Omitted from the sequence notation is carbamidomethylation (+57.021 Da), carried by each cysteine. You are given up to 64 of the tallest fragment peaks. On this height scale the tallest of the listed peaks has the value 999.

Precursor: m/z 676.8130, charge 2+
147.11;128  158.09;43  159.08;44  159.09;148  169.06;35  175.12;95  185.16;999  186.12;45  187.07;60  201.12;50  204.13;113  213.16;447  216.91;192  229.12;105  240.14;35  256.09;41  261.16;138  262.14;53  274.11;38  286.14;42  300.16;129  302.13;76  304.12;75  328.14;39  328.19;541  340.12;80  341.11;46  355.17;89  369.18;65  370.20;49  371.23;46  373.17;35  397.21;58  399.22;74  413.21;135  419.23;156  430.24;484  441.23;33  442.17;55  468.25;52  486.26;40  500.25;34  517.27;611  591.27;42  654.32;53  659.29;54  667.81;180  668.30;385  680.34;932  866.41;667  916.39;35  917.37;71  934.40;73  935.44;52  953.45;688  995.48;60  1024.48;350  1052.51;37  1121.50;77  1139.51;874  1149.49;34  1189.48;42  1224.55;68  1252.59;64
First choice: QGGDFTRGDGTGGK (95%)
Mods: none | Chemical formula: C54H85N19O22 | Calculated monoisotopic mass: 1351.6117 Da | Bond coverage: 7 of 13 | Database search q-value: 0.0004 | Protein's organism: Bos taurus | Precursor neutral mass: 1351.611 Da | Cleavage: one end was not made by the enzyme | Order not fixed by the main ion series: G2-D4, F5-R7, G8-D9, G10-T11
Matched peaks: 147.11 (y1); 204.13 (y2); 261.16 (y3); 419.23 (y5); 591.27 (y7); 995.48 (y10); 1224.55 (y13); 934.40 (b9); 1149.49 (b12); 186.12 (y2-H2O); 169.06 (b2-NH3); 340.12 (b4-H2O); 341.11 (b4-NH3); 373.17 (b7-NH3 2+); 916.39 (b9-H2O); 917.37 (b9-NH3); 1189.48 (b13-NH3); 158.09 (a2); 1121.50 (a12); 667.81 (precursor-H2O 2+); 668.30 (precursor-NH3 2+)

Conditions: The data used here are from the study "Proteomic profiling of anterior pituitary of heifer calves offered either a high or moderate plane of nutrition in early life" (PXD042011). Origin (species): Bos taurus. Conditions of this sample: material: anterior pituitary; time: 21 weeks of age. The proteins underwent trypsin digestion. Data were collected with HCD fragmentation on Q Exactive HF.